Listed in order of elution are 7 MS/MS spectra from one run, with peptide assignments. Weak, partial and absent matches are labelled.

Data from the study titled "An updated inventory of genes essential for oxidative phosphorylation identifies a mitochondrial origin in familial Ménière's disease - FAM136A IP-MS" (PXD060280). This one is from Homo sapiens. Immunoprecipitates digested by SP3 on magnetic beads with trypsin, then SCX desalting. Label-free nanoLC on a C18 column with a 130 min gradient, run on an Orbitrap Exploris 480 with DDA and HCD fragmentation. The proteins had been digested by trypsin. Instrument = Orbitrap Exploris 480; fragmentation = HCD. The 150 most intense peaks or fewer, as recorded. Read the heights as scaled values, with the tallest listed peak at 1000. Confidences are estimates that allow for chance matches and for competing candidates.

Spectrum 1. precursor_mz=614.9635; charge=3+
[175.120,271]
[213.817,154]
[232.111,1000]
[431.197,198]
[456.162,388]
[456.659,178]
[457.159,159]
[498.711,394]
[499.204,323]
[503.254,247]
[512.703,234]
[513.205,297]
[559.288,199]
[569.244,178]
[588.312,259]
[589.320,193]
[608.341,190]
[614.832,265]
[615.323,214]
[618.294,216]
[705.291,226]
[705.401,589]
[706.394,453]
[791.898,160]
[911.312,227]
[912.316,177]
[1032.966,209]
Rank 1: C(cam)VDDHM(ox)HLIPTMTKK as its M+1 isotope
Estimated probability: 90%
Next best: none
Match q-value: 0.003
Assignments: 232.111 a2 | 431.197 internal PTMT | 456.162 b7²⁺ | 456.659 b7²⁺+i | 457.159 b7²⁺+2i | 512.703 b8²⁺ | 513.205 b8²⁺+i | 559.288 internal PTMTK | 569.244 b9²⁺ | 608.341 y5 | 705.401 y6 | 791.898 y13²⁺ | 911.312 b7 | 912.316 b7+i

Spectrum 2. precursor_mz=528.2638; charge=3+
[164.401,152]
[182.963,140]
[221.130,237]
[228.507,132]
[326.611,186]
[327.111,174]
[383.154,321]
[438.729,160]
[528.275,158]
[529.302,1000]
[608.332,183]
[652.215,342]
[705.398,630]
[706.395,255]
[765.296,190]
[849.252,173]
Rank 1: DDHM(ox)HLIPTMTKK
Estimated probability: 85%
Next best: another sequence or form (15%)
Mass error: +3.3 ppm
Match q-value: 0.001
Assignments: 326.611 b5²⁺ | 383.154 b6²⁺ | 652.215 b5 | 705.398 y6 | 706.395 y6+i | 765.296 b6

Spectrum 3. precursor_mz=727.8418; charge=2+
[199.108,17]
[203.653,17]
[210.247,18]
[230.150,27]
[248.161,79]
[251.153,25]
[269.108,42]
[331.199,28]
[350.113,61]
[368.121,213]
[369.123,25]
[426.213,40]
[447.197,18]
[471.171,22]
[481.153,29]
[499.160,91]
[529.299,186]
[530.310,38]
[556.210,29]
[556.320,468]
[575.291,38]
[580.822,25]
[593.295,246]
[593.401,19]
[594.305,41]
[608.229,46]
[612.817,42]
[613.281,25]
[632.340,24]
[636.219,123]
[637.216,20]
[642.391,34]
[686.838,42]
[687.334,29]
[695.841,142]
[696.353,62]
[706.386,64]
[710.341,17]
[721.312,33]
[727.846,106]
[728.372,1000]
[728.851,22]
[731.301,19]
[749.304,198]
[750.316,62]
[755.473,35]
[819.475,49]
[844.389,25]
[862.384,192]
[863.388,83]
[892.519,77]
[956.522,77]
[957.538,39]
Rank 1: DDHMHLIPTM(ox)TK
Estimated probability: 98%
Next best: none
Mass error: -0.2 ppm
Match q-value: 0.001
Assignments: 199.108 internal PT | 230.150 y2-H2O | 248.161 y2 | 251.153 internal HL | 269.108 internal HM | 331.199 y3-CH4SO | 350.113 b3-H2O | 368.121 b3 | 369.123 b3+i | 481.153 b4-H2O | 499.160 b4 | 529.299 y5-CH4SO | 575.291 y5-H2O | 593.295 y5 | 608.229 a5 | 612.817 y10²⁺ | 636.219 b5 | 637.216 b5+i | 695.841 parent-CH4SO²⁺ | 706.386 y6 | 721.312 a6 | 727.846 parent²⁺ | 731.301 b6-H2O | 749.304 b6 | 819.475 y7 | 844.389 b7-H2O | 862.384 b7 | 863.388 b7+i | 956.522 y8

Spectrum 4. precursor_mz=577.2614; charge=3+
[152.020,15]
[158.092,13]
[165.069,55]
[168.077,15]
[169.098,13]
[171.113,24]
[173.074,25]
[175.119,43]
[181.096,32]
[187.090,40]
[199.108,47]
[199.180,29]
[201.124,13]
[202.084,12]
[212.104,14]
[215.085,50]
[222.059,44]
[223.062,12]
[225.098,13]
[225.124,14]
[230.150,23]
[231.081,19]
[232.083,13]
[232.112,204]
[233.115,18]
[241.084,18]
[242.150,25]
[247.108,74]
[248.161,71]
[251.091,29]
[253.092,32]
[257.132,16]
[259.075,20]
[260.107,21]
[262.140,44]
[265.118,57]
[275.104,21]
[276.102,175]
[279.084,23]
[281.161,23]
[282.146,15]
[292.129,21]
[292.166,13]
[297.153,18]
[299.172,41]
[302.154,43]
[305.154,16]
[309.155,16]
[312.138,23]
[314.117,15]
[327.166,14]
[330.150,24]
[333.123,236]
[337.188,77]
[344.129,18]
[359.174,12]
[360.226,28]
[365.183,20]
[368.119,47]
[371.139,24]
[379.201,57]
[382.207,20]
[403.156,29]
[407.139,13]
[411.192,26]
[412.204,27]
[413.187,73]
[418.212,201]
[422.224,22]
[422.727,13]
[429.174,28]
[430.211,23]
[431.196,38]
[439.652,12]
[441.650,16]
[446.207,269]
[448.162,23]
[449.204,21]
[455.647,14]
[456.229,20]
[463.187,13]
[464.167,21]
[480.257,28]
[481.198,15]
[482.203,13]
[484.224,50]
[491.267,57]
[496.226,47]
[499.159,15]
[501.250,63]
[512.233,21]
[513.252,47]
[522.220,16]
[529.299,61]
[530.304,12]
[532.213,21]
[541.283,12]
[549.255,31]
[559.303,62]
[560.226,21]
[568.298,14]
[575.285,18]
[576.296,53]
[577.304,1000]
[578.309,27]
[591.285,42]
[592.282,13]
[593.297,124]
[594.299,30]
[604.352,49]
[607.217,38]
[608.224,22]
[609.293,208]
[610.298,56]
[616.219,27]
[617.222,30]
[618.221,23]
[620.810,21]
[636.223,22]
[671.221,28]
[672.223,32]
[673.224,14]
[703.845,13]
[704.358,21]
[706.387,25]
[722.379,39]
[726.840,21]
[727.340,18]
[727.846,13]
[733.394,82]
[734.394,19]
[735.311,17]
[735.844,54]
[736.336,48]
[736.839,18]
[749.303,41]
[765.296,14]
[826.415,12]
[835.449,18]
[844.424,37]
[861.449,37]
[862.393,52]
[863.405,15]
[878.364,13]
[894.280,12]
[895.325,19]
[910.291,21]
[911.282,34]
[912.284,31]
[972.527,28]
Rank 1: C(cam)VDDHMHLIPTM(diox)TK
Estimated probability: 85%
Next best: another sequence or form (15%)
Mass error: -0.6 ppm
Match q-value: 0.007
Assignments: 230.150 y2-H2O | 232.112 a2 | 233.115 a2+i | 248.161 y2 | 260.107 b2 | 305.154 y5²⁺ | 314.117 b5²⁺ | 411.192 y3 | 448.162 b7²⁺ | 512.233 y4 | 591.285 y5-H2O | 609.293 y5 | 610.298 y5+i | 620.810 y10²⁺ | 704.358 y6-H2O | 722.379 y6 | 726.840 y12-H2O²⁺ | 727.340 y12-H2O²⁺+i | 727.846 y12-H2O²⁺+2i | 735.844 y12²⁺ | 835.449 y7 | 895.325 b7 | 972.527 y8

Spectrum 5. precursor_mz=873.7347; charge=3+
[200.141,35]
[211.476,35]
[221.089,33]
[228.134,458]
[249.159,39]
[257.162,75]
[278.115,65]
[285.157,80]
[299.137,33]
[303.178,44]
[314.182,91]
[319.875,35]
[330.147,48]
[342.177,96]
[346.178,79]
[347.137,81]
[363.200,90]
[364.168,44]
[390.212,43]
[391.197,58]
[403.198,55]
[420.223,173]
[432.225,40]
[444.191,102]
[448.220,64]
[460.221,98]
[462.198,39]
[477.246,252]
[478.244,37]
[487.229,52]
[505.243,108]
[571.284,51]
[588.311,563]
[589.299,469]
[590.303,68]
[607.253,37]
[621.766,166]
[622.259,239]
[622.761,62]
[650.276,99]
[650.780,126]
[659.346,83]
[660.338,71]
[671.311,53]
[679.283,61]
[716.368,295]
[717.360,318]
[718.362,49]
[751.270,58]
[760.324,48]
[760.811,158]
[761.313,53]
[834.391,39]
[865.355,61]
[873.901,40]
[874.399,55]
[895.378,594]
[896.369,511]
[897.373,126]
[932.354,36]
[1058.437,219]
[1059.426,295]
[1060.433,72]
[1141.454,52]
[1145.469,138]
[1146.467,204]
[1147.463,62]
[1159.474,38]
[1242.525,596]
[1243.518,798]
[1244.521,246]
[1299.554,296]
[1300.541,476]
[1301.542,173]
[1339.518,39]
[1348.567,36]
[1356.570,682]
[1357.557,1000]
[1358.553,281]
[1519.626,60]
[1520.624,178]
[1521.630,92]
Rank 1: no peptide assigned

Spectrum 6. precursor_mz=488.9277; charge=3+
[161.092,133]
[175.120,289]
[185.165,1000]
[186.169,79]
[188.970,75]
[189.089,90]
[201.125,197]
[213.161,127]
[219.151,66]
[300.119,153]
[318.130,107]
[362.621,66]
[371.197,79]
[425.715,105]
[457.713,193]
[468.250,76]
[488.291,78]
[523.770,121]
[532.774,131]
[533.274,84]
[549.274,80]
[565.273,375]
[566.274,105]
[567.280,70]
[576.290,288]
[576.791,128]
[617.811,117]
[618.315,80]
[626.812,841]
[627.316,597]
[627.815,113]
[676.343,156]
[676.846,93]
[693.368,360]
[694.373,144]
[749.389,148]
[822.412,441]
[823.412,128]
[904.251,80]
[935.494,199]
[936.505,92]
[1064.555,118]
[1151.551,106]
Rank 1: LVTSELEKFQDR
Estimated probability: 99%
Next best: none
Mass error: -0.5 ppm
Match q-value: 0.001
Assignments: 161.092 internal TS-CO | 175.120 y1 | 185.165 a2 | 186.169 a2+i | 189.089 internal TS | 201.125 internal VT | 213.161 b2 | 300.119 internal TSE-H2O | 318.130 internal TSE | 468.250 y7²⁺ | 523.770 y8-H2O²⁺ | 532.774 y8²⁺ | 533.274 internal EKFQ | 565.273 y4 | 566.274 y4+i | 567.280 y4+2i | 576.290 y9²⁺ | 576.791 y9²⁺+i | 617.811 y10-H2O²⁺ | 618.315 y10-H2O²⁺+i | 626.812 y10²⁺ | 627.316 y10²⁺+i | 627.815 y10²⁺+2i | 676.343 y11²⁺ | 676.846 y11²⁺+i | 693.368 y5 | 694.373 y5+i | 822.412 y6 | 823.412 y6+i | 935.494 y7 | 936.505 y7+i

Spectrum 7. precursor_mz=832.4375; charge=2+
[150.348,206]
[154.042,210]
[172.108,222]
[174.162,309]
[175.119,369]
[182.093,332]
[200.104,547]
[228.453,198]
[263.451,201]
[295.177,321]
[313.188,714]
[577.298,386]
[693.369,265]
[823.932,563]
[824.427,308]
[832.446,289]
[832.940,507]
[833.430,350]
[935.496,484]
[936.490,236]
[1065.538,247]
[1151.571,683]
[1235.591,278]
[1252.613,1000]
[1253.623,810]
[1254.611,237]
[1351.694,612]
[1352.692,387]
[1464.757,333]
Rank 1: QALVTSELEKFQDR
Estimated probability: 99%
Next best: none
Mass error: +1.7 ppm
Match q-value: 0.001
Assignments: 172.108 a2 | 175.119 y1 | 182.093 b2-H2O | 200.104 b2 | 295.177 b3-H2O | 313.188 b3 | 693.369 y5 | 823.932 parent-NH3²⁺ | 824.427 parent-NH3²⁺+i | 935.496 y7 | 1151.571 y9 | 1235.591 y10-NH3 | 1252.613 y10 | 1253.623 y10+i | 1351.694 y11 | 1352.692 y11+i